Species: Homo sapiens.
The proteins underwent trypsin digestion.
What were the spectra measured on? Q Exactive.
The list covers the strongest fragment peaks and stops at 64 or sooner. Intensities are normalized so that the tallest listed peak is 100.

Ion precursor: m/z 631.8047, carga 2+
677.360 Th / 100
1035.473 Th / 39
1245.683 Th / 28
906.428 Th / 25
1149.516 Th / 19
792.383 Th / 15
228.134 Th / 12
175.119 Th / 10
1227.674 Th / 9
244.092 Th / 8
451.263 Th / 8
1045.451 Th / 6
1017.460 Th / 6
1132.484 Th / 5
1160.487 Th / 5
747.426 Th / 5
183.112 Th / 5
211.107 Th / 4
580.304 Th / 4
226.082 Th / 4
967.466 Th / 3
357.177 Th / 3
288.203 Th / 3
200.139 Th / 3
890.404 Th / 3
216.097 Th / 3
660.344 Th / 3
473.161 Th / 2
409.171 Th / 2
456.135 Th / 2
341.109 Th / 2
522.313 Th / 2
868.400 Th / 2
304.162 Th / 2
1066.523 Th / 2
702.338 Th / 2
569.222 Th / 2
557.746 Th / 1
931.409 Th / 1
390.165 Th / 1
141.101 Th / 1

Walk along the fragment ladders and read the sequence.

Precursor record: m/z 631.8047 | charge 2+ | neutral mass 1261.595 Da.

y ions in order from the C-terminus, measured from water plus a proton (19.018):
y1 175.119: +156.101 = R
y2 288.203: +113.084 = L/I
y3 451.263: +163.060 = Y
y4 580.304: +129.041 = E
y5 677.360: +97.056 = P
y6 792.383: +115.023 = D
y7 906.428: +114.045 = N
y8 1035.473: +129.045 = E
y9 1149.516: +114.043 = N
What remains between the final y ion and the whole peptide (MH+)? 113.09 = L/I

From the N-terminus, the b series, with one proton (1.007) as its origin:
b2 228.134: +227.127 = perhaps A + R, or L/I + N, or Q + V (order unknown)
b3 357.177: +129.043 = E

We match the spectrum to INENDPEYIR, calculated mass 1261.594 Da. Telling L from I takes more than these masses.

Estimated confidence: 99%
Fragment matches: y(1) (175.119); a(2) (200.139); b(2)-NH3 (211.107); internal-NE-CO (216.097); internal-NE-H2O (226.082); b(2) (228.134); internal-NE (244.092); y(2) (288.203); b(3) (357.177); internal-PEY (390.165); y(3) (451.263); internal-NEND (473.161); b(5)-NH3 (569.222); y(4) (580.304); y(5) (677.360); y(6) (792.383); y(7) (906.428); y(8)-H2O (1017.460); y(8) (1035.473); y(9)-NH3 (1132.484); y(9) (1149.516)